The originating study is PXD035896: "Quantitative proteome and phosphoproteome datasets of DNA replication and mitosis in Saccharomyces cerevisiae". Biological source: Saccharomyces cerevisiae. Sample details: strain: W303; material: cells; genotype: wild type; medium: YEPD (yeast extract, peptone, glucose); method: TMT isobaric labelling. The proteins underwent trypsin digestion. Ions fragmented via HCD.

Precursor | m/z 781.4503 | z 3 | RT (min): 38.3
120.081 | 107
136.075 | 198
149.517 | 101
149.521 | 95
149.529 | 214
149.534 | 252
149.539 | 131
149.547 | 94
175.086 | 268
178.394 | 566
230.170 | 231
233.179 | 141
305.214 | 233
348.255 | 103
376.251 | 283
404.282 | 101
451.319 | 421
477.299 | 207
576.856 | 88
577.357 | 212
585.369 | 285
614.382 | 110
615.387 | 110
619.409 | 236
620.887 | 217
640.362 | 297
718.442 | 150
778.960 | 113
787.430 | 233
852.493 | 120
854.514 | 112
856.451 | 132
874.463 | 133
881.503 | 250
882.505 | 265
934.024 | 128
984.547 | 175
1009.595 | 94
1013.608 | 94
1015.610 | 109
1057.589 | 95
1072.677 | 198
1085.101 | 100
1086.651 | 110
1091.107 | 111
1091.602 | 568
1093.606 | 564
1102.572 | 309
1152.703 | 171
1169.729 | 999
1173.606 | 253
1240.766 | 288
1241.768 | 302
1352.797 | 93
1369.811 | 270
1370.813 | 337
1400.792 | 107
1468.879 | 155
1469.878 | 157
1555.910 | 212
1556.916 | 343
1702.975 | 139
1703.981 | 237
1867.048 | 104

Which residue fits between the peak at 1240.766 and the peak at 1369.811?
The difference is 129.045, which corresponds to glutamate (E), residue mass 129.043.

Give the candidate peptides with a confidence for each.
1) [TMTpro]-ATYFSVEAPPSIRPAK[TMTpro] - 99%

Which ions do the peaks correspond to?
120.081 -> immonium F, 136.075 -> immonium Y, 305.214 -> whole tag, 348.255 -> a1, 376.251 -> b1, 451.319 -> y1, 477.299 -> b2, 576.856 -> y8-NH3++, 585.369 -> y8++, 619.409 -> y3, 620.887 -> y9++, 640.362 -> b3, 787.430 -> b4, 856.451 -> b5-H2O, 874.463 -> b5, 1072.677 -> y7, 1102.572 -> b7, 1152.703 -> y8-NH3, 1169.729 -> y8, 1173.606 -> b8, 1240.766 -> y9, 1241.768 -> y9 iso1, 1369.811 -> y10, 1370.813 -> y10 iso1, 1468.879 -> y11, 1469.878 -> y11 iso1, 1555.910 -> y12, 1556.916 -> y12 iso1, 1702.975 -> y13, 1703.981 -> y13 iso1